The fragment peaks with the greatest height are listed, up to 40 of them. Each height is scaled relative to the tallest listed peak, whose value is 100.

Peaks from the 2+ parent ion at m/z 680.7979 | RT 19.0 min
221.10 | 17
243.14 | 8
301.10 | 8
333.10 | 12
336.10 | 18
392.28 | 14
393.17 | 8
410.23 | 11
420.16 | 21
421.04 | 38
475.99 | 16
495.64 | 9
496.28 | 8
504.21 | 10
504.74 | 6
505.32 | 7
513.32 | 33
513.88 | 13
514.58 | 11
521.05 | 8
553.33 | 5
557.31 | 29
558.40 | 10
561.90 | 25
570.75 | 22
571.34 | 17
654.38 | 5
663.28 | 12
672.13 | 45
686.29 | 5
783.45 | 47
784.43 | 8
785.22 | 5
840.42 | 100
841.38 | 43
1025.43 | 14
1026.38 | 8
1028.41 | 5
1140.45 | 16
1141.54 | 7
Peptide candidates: {"GYDGQGPEHSSAR": "99%"}
Chemical formula: C55H81N19O22 | Calculated mass: 1359.5804 Da | Error: +0.7 ppm | Bond coverage: 9 of 12 | Neutral mass: 1359.581 Da | Order not fixed by the main ion series: G1-Y2, S11-R13
Assignments: 221.10: b2+; 333.10: y3+; 336.10: b3+; 392.28: y7++; 393.17: b4+; 420.16: y4+; 421.04: y8++; 504.21: b5-NH3+; 513.32: y10++; 521.05: b5+; 557.31: y5+; 558.40: y5+ isotope; 561.90: y11-H2O++; 570.75: y11++; 672.13: precursor-H2O++; 686.29: y6+; 783.45: y7+; 784.43: y7+ isotope; 840.42: y8+; 841.38: y8+ isotope; 1025.43: y10+; 1026.38: y10+ isotope; 1028.41: b10+; 1140.45: y11+; 1141.54: y11+ isotope

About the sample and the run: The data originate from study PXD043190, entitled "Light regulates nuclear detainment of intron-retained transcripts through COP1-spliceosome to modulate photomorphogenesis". Origin (species): Arabidopsis thaliana. Sample conditions: genotype: DCS6 overexpression (YFP tag); treatment: immunoprecipitation bait DCS6 (YFP tag). Enzyme used for proteolysis: trypsin. These are HCD spectra acquired on Orbitrap Fusion. MS2 resolution: low (0.5 m/z tolerance).